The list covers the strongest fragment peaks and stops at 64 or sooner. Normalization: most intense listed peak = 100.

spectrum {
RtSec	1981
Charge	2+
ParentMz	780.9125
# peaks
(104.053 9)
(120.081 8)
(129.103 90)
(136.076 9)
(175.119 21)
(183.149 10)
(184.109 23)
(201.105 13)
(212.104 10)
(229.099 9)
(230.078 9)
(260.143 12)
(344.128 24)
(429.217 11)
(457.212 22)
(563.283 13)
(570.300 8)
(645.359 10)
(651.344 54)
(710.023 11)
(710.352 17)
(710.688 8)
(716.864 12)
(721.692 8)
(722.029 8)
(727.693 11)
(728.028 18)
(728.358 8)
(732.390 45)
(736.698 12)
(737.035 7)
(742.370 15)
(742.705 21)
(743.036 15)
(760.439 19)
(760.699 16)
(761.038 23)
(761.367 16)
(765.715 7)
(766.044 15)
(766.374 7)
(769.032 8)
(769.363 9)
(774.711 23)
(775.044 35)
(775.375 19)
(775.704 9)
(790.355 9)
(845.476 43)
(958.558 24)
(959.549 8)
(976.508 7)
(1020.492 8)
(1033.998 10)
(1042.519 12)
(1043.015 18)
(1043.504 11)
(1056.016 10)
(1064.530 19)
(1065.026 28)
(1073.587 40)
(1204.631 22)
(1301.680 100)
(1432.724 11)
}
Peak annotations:
- y1 +R, 175.119
- y5, 645.359
- y6 +S, 732.390
- y7 +I, 845.476
- y8 +I, 958.558
- y9 +D, 1073.587
- y10 +M, 1204.631
- y11 +P, 1301.680
- y11++, 651.344
- y12 +M, 1432.724
- y12++, 716.864
- b2 +KM, 260.143
- internal PMD, 344.128
- internal PMDI, 457.212
- internal PMDII, 570.300
- imm. M, 104.053
Suggested sequence: KMPMDIISLEVER - 99%
Modifications: none
Error: +3.4 ppm
Explained intensity: 39%
Bonds covered: 9 of 12
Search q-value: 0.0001
Observed mass: 1559.810 Da
Order not fixed by the main ion series: L9-E12

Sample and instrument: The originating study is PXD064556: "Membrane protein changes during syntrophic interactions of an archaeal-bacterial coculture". The study's record names Nitratidesulfovibrio vulgaris str. Hildenborough and Methanococcus maripaludis S2. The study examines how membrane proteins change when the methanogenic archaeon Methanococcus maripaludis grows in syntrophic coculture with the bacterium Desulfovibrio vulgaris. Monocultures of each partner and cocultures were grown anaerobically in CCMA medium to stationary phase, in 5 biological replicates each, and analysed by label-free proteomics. Experimental condition: treatment: monoculture; material: whole cells; medium: CCMA medium, anaerobic, 37 °C; time: stationary phase. Digestion: trypsin. Spectra from Orbitrap Exploris 480, fragmentation method HCD.